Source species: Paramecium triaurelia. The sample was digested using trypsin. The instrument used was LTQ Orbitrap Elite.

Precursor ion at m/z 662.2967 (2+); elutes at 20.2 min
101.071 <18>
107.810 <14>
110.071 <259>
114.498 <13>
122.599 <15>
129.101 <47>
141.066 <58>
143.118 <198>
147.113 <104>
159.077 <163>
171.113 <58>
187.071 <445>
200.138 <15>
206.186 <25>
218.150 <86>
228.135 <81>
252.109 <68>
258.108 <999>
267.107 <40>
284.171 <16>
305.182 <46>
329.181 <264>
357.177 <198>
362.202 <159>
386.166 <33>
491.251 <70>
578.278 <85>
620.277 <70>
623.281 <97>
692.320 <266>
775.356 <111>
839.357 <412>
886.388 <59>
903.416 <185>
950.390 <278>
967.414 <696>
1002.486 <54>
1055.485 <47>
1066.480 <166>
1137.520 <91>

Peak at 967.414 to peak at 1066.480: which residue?
The spacing of 99.066 matches valine (V), whose residue mass is 99.068.

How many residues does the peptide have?
13 residues in total.

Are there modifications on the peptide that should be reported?
Yes, list oxidation on M6.

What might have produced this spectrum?
#1 GEAVQM(+15.99)NSEGSAK, probability 0.99

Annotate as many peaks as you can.
147.113	y1+
218.150	y2+
305.182	y3+
362.202	y4+
491.251	y5+
578.278	y6+
692.320	y7+
839.357	y8+
967.414	y9+
1066.480	y10+
1137.520	y11+
187.071	b2+
258.108	b3+
357.177	b4+
129.101	y1-H2O+
200.138	y2-H2O+
775.356	y8-CH4SO+
903.416	y9-CH4SO+
950.390	y9-NH3+
1002.486	y10-CH4SO+
159.077	a2+
329.181	a4+
143.118	int. AV-CO
171.113	int. AV
228.135	int. VQ
101.071	immonium Q